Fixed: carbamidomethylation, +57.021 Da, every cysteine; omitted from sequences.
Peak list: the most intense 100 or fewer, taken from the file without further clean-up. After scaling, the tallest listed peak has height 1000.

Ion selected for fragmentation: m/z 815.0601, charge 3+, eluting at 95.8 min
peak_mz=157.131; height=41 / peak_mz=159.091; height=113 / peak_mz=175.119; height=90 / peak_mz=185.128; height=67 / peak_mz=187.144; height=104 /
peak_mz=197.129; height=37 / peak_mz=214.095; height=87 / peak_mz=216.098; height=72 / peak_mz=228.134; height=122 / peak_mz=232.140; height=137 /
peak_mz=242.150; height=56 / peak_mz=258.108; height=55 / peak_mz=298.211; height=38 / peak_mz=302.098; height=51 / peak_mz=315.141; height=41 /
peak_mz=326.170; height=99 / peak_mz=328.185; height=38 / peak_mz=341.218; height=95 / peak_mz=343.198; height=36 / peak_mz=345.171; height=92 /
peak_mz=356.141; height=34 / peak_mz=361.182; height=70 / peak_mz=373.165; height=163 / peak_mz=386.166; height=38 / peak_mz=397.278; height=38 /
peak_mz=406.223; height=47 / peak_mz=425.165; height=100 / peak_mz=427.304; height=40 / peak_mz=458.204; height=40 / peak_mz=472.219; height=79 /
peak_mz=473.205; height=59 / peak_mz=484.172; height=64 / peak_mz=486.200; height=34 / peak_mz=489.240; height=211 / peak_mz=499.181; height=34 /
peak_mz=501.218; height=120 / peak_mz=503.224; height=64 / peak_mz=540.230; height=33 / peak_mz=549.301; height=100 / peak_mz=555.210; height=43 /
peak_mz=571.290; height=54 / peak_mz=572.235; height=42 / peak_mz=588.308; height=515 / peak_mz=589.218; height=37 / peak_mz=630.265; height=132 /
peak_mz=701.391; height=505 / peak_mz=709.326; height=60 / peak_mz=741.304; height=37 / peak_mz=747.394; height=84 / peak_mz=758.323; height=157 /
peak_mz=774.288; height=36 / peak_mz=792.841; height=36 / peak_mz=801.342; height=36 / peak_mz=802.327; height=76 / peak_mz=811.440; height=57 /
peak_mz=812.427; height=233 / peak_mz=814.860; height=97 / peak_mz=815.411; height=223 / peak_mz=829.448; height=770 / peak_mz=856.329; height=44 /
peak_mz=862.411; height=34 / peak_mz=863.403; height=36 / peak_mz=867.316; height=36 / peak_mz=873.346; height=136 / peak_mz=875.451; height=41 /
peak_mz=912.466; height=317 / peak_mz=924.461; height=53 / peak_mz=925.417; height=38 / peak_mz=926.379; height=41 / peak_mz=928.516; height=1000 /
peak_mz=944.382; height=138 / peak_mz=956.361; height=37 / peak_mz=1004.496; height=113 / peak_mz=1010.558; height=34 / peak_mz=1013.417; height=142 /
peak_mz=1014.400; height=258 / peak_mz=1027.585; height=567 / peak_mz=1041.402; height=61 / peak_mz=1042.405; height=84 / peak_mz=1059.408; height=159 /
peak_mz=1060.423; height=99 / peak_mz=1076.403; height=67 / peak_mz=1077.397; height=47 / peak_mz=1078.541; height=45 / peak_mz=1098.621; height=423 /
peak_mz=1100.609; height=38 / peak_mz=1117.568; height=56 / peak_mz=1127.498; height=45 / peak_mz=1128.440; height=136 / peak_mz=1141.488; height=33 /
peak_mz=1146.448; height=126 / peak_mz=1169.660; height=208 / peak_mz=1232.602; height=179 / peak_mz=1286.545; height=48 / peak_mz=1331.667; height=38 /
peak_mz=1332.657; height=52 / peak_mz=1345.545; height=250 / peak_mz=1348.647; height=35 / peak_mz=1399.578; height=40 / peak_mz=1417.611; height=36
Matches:
- WWQEQDADSQAAVVQLVQEGR: 99%
Modifications: none; Theoretical neutral mass: 2442.1564 Da; Precursor mass error: +0.8 ppm; Cleavages seen: 19 of 20; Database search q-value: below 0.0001; Protein match: Glycoside hydrolase family 38 N-terminal domain-containing protein (g.41823, A0A1B6F4Q6); Residues: 122-142
Identified fragments: 175.12: y1 | 232.14: y2 | 361.18: y3 | 489.24: y4 | 588.31: y5 | 701.39: y6 | 829.45: y7 | 928.52: y8 | 1027.59: y9 | 1098.62: y10 | 1169.66: y11 | 373.17: b2 | 501.22: b3 | 630.27: b4 | 758.32: b5 | 873.35: b6 | 944.38: b7 | 1059.41: b8 | 1146.45: b9 | 1345.55: b11 | 472.22: y4-NH3 | 811.44: y7-H2O | 812.43: y7-NH3 | 406.22: y7-H2O(2+) | 1010.56: y9-NH3 | 741.30: b5-NH3 | 856.33: b6-NH3 | 926.38: b7-H2O | 1041.40: b8-H2O | 1128.44: b9-H2O | 345.17: a2 | 216.10: SQ internal | 228.13: VQ internal | 242.15: QL internal | 258.11: QE internal | 302.10: DAD internal | 341.22: VQL internal | 386.17: QEQ internal | 159.09: imm(W)

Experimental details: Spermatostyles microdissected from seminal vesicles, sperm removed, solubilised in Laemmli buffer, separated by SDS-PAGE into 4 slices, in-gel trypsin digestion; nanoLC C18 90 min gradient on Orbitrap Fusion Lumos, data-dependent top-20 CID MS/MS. Conditions of this sample: organism: Cuerna striata; material: spermatostyles (pooled from several males); extract: SDS-PAGE gel slice, in-gel tryptic digest; fraction: gel slice 2. Protein digestion was performed with trypsin. Instrument of acquisition: Orbitrap Fusion Lumos.